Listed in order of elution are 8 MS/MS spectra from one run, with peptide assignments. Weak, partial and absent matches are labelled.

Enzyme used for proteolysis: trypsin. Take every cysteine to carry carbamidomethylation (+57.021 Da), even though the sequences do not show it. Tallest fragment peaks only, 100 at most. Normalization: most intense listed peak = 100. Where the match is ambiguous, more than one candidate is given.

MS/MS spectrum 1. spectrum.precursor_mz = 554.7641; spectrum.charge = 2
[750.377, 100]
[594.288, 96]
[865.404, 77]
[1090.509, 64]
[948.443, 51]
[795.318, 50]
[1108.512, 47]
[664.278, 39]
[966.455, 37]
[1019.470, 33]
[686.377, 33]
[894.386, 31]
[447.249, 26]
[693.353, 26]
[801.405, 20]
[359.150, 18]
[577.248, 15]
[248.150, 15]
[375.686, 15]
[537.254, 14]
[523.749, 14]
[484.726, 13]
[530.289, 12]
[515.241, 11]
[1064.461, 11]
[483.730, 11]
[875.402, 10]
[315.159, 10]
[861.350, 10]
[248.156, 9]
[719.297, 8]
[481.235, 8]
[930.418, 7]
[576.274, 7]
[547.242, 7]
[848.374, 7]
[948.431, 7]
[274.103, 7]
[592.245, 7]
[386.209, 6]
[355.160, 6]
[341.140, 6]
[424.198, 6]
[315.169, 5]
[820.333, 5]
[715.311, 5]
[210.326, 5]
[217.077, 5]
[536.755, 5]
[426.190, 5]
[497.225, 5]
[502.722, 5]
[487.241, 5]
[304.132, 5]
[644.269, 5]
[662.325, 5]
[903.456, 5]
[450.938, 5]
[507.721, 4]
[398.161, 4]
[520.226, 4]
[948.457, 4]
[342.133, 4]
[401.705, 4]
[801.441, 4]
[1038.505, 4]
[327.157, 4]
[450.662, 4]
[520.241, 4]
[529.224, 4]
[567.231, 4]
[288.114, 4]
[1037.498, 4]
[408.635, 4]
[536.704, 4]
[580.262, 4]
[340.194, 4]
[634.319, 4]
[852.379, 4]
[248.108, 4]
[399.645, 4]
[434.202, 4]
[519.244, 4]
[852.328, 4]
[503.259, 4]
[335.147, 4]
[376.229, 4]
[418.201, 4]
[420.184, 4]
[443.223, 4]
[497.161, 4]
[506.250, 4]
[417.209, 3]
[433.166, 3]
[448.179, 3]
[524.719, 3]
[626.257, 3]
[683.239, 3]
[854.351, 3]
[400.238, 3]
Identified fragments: y7+ at 750.377; y5+ at 594.288; y8+ at 865.404; y9-H2O+ at 948.443; y9+ at 966.455; y10-H2O+ at 1019.470; y7-CH4SO+ at 686.377; y4+ at 447.249; y6+ at 693.353; y8-CH4SO+ at 801.405; b4+ at 359.150; y7++ at 375.686; y5-CH4SO+ at 530.289; b6+ at 515.241; y9++ at 483.730; y2+ at 248.156; y5-H2O+ at 576.274; y8-NH3+ at 848.374; internal-TDG at 274.103; b4-H2O+ at 341.140; y8-H2O++ at 424.198; b8-H2O+ at 715.311; b6-H2O+ at 497.225; internal-GVM(+15.99) at 304.132; b7-H2O+ at 644.269; b5-H2O+ at 398.161; y10+ isotope at 1038.505; y10+ at 1037.498; y10++ at 519.244; internal-M(+15.99)AQT at 448.179
Match: AATDGVM(+15.99)AQTK
Match confidence: 99%
Molecular formula: C44H77N13O18S
Matched intensity: 52%
Bonds covered: 8 of 10

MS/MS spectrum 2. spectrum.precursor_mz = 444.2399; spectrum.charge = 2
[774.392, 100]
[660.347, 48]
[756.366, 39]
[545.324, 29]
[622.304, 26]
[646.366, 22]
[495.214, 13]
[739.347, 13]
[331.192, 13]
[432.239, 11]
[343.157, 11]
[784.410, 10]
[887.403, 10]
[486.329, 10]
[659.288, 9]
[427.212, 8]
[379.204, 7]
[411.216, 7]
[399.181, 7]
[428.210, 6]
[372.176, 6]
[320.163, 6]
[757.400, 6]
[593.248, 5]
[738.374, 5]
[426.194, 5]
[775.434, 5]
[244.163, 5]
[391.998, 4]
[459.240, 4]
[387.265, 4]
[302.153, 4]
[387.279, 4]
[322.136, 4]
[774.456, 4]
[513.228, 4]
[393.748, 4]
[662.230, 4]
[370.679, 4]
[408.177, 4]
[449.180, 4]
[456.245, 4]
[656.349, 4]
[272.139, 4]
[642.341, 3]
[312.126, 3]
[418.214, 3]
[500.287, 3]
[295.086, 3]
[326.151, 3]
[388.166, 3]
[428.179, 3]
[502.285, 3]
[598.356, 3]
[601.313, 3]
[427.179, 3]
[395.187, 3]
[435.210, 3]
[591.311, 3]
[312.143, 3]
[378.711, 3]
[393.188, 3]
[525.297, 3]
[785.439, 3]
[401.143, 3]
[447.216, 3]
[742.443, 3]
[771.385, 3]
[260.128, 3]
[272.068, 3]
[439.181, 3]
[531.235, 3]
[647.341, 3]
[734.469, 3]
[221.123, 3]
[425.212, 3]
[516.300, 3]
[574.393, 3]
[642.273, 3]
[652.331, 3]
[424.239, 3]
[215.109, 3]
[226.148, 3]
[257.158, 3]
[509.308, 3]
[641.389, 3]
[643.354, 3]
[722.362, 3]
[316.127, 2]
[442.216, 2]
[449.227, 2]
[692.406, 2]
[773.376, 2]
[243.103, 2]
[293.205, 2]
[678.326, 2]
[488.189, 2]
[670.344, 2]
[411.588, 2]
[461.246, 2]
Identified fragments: y7+ at 774.392; y6+ at 660.347; y5+ at 545.324; y3+ at 331.192; y4+ at 432.239; b3+ at 343.157; y2+ at 244.163; b4+ at 456.245; y6-H2O+ at 642.341
Match: INDLTSPK
Match confidence: 99%
Molecular formula: C38H66N10O14
Matched intensity: 34%
Bonds covered: 6 of 7
Species: Escherichia coli

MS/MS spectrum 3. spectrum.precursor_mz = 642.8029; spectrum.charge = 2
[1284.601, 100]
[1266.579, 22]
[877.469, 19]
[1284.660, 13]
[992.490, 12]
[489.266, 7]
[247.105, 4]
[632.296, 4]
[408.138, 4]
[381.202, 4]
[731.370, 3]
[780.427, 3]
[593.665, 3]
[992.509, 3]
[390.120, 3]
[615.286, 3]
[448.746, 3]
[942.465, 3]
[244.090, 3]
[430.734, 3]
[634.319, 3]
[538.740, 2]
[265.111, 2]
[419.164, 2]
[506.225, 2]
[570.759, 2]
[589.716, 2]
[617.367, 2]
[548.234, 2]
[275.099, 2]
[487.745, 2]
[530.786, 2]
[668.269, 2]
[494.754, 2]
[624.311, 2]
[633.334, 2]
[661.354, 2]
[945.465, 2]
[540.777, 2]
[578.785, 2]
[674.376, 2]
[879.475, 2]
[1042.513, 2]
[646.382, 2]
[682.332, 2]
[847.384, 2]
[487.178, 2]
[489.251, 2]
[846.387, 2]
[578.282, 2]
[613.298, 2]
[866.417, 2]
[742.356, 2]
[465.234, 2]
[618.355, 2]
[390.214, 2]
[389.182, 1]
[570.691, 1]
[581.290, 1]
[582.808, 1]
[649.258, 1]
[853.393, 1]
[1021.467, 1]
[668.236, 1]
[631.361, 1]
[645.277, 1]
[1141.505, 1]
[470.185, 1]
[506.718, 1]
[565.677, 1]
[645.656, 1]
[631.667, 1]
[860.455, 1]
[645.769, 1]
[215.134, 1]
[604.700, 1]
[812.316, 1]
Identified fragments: y7+ at 877.469; y4+ at 489.266; b3+ at 408.138; y6+ at 780.427; y8+ at 992.509; y7-NH3++ at 430.734; y5+ at 617.367; b2-H2O+ at 275.099; y8-H2O++ at 487.745; b5+ at 668.269; y9++ isotope at 578.785; b4-H2O+ at 487.178; y9++ at 578.282; y7-NH3+ at 860.455
Match: EYDPYKNEVK
Match confidence: 99%
Molecular formula: C58H85N13O20
Matched intensity: 17%
Bonds covered: 6 of 9

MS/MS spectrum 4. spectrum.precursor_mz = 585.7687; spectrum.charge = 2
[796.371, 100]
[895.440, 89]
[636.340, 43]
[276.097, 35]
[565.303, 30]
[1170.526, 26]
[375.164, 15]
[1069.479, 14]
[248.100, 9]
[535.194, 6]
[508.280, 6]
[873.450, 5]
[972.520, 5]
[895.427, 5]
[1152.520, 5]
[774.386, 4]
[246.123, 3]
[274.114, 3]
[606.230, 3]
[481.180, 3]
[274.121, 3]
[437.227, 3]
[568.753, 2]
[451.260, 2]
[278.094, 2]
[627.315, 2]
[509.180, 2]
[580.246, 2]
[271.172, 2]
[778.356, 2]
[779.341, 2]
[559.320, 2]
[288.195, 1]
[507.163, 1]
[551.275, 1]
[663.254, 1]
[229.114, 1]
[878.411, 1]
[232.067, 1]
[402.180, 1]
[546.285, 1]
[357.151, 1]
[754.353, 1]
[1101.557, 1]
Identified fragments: y7+ at 796.371; y8+ at 895.440; y6+ at 636.340; b2+ at 276.097; y5+ at 565.303; precursor+ at 1170.526; b3+ at 375.164; a2+ at 248.100; b4+ at 535.194; y4+ at 508.280; b5+ at 606.230; y3+ at 451.260; y2-NH3+ at 271.172; y7-NH3+ at 779.341; y2+ at 288.195; b6+ at 663.254; y8-NH3+ at 878.411; b3-H2O+ at 357.151
Match: (+43.01)-TMVCAGGYIR
Match confidence: 70%
Alternatives: something unlisted (prob. 30%)

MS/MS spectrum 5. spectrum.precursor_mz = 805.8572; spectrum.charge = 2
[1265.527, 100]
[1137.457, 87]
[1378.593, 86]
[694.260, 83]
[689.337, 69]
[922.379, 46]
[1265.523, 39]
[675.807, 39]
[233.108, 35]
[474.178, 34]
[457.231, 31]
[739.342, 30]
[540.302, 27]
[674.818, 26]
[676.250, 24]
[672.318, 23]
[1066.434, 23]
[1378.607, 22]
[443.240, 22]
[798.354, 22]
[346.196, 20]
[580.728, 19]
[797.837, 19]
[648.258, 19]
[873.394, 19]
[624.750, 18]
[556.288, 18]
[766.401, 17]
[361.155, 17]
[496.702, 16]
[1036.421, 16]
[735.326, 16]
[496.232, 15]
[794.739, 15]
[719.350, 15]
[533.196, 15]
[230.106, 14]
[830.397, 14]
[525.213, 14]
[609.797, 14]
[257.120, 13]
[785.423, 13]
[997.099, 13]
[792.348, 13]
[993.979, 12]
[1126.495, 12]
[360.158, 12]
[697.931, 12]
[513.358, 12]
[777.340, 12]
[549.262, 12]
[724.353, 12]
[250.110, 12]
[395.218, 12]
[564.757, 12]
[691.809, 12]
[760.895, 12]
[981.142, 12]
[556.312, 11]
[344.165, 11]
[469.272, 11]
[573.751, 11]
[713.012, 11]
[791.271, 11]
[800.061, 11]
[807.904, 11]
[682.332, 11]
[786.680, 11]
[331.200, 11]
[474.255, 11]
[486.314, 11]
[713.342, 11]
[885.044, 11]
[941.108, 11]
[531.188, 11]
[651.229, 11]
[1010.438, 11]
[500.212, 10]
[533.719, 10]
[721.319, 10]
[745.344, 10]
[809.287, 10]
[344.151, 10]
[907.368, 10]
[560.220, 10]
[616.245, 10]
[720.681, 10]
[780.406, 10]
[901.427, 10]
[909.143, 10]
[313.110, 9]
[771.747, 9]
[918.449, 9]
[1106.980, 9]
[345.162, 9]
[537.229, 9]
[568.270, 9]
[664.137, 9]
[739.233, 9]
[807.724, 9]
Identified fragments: b13+ at 1265.527; b12+ at 1137.457; b7+ at 694.260; y7+ at 689.337; b9+ at 922.379; b5+ at 474.178; y4-NH3+ at 457.231; b7-H2O+ at 676.250; y7-NH3+ at 672.318; b11+ at 1066.434; b14+ at 1378.607; y3+ at 346.196; b8-H2O+ at 791.271; y4+ at 474.255; b8+ at 809.287
Match: SAAEDGYDISGAQIVD
Match confidence: 99%
Molecular formula: C67H103N17O29
Matched intensity: 32%
Bonds covered: 8 of 15

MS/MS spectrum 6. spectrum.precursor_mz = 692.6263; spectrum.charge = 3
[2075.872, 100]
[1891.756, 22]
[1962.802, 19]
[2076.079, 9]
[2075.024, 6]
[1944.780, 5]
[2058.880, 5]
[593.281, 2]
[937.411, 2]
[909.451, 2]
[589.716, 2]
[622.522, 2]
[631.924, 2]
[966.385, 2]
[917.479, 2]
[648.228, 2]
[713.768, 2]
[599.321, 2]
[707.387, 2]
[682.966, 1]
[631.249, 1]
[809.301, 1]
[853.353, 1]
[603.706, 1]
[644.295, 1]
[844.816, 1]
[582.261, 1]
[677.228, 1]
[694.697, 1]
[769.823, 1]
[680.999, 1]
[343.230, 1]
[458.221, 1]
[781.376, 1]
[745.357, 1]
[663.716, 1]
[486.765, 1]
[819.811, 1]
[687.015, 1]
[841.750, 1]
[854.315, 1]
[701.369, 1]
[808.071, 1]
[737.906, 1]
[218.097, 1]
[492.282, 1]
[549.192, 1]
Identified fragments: no ion series assigned
Match: not identified

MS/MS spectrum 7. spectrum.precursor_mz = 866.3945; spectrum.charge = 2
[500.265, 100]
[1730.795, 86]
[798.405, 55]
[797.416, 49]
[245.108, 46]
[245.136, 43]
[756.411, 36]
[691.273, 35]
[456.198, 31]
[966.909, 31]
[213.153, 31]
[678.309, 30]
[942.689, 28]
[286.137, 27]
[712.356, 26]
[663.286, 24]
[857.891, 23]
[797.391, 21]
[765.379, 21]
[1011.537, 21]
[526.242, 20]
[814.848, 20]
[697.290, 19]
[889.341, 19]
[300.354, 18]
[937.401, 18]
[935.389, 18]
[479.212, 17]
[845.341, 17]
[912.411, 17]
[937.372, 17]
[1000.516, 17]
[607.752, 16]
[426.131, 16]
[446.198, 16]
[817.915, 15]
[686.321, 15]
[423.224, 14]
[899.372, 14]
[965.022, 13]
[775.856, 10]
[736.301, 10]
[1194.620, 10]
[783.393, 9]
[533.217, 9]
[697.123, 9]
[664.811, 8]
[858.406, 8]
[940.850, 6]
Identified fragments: b5+ at 500.265; b8+ at 797.416; y2+ at 245.108; y6+ at 678.309; internal-GLD at 286.137; precursor-NH3++ at 857.891; y8+ at 935.389; internal-PCFQ at 533.217
Match: ITGLDPAEPCFQGTPE
Match confidence: 70%
Alternatives: something unlisted (prob. 30%)

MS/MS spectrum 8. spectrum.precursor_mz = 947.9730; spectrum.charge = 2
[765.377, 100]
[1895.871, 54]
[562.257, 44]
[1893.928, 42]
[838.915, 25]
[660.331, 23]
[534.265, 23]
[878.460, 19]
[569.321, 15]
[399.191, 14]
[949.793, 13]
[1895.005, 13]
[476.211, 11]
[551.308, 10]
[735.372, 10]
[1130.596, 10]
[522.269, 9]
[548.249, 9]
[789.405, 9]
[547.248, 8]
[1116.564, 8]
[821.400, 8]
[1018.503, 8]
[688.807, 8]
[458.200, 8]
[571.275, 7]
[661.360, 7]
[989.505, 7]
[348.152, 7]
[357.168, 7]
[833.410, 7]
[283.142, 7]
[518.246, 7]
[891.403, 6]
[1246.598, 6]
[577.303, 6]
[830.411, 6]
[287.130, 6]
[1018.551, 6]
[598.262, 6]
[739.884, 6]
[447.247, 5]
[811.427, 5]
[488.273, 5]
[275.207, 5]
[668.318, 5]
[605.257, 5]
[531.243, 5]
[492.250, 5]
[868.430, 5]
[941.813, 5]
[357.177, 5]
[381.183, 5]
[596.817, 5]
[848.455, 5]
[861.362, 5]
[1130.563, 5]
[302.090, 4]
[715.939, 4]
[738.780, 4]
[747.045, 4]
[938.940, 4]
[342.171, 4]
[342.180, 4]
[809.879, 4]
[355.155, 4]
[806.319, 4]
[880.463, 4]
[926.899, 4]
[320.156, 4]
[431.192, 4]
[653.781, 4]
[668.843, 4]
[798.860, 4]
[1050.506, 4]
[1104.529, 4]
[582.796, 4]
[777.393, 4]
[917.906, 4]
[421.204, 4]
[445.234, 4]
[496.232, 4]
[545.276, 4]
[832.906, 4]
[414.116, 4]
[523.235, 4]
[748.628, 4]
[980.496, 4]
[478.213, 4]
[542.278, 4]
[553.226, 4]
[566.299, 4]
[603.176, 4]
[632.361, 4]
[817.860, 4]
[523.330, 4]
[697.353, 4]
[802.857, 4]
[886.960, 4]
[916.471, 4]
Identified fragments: y7+ at 765.377; b5+ at 562.257; internal-PYSQAL at 660.331; a5+ at 534.265; y8+ at 878.460; b4+ at 399.191; internal-PYSQ at 476.211; b11+ at 1130.596; internal-PYSQA at 547.248; internal-YPS at 348.152; y6+ at 668.318; internal-PSTA at 357.177; b4-H2O+ at 381.183; b3+ at 342.180
Match: NVQGYPSTAVLPYSQALS
Match confidence: 70%
Alternatives: something unlisted (prob. 30%)